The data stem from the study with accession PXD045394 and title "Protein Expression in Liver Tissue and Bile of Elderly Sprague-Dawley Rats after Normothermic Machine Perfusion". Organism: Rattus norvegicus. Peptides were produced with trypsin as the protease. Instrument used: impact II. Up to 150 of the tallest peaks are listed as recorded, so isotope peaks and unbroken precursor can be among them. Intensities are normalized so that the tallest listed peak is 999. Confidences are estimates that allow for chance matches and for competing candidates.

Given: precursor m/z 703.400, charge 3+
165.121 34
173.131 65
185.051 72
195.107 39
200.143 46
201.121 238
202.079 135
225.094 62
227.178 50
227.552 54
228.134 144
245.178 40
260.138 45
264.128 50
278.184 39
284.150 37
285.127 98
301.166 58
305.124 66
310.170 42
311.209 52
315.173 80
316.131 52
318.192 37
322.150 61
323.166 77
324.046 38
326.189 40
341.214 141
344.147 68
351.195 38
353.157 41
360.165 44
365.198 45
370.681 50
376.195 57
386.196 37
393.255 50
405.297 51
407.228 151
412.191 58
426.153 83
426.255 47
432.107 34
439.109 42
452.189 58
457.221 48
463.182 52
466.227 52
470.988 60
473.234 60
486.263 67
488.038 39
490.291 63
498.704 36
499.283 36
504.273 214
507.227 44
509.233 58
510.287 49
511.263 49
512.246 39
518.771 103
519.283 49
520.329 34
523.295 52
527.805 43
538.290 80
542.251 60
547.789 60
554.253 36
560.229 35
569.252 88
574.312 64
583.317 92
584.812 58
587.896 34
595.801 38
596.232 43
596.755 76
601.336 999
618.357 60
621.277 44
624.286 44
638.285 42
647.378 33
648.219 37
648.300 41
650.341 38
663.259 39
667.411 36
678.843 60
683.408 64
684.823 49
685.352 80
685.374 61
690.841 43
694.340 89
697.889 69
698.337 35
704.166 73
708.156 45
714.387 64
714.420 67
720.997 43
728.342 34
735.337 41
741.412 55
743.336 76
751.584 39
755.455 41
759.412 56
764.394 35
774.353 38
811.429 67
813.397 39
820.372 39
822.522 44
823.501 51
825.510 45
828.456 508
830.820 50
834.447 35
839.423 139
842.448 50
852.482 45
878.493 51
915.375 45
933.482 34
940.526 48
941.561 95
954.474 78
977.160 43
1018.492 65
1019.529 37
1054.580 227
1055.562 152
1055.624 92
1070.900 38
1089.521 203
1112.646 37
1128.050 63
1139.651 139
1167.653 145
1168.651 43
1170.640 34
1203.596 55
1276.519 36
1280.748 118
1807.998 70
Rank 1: DLDIKPITTGIINLPPPYK (very high, 99%)
PTMs: none
Elemental formula: C99H162N22O28
Theoretical neutral mass: 2107.1929 Da
Explained intensity: 31%
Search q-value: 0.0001
Observed mass: 2107.178 Da
Peak labels:
mz,ion
201.121,a2+
301.166,y5++
310.170,y2+
344.147,b3+
407.228,y3+
457.221,b4+
499.283,b9++
504.273,y4+
519.283,b10-NH3++
601.336,y5+
697.889,b13++
714.420,y6+
811.429,y7-NH3+
828.456,y7+
878.493,b8-H2O+
941.561,y8+
1054.580,b10+
1167.653,b11+
1168.651,b11+ isotope
1280.748,b12+